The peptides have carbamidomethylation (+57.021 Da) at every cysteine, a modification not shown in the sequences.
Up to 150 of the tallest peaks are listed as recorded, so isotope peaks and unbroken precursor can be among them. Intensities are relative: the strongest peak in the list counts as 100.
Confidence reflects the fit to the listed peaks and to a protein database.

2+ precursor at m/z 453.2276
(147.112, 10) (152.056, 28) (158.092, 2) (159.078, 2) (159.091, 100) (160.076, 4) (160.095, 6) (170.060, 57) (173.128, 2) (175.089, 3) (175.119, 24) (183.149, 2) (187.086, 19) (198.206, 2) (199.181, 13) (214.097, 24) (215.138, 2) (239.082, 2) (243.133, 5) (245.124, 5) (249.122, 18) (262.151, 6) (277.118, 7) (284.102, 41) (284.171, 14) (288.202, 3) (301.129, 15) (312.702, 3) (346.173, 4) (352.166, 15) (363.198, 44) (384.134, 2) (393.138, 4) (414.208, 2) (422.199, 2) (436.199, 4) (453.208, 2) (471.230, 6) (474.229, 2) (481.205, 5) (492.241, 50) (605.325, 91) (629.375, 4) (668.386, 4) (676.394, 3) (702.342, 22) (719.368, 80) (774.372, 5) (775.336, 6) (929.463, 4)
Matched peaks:
175.119: y1
262.151: y2
363.198: y3
492.241: y4
605.325: y5
719.368: y6
301.129: b2
158.092: y1-NH3
245.124: y2-NH3
346.173: y3-NH3
474.229: y4-H2O
702.342: y6-NH3
284.102: b2-NH3
215.138: int(LE-CO)
243.133: int(LE)
159.091: immonium W
160.095: immonium W iso1
Match: WNLETSR 0.99
Monoisotopic mass: 904.4403 Da
Matched intensity: 64%
Cleavages seen: 6 of 6
Neutral mass: 904.441 Da

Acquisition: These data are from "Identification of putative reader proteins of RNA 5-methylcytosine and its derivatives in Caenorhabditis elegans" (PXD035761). The sample derives from Caenorhabditis elegans. Whole-worm lysate pulldown with biotinylated modified RNA baits; TCEP reduction, iodoacetamide alkylation, Lys-C/trypsin digestion, C18 desalting; nano RP-LC (50 cm EASY-Spray C18, 4 h gradient) on Q Exactive, DDA top-15 HCD; MaxQuant, iBAQ. Sample details: material: whole worm lysate, RNA bait pulldown; time: gravid adult; medium: NGM plates with E. coli HB101. Enzyme used for proteolysis: trypsin. Acquisition instrument: Q Exactive. The software merged each recognised isotope cluster into one peak at charge 1.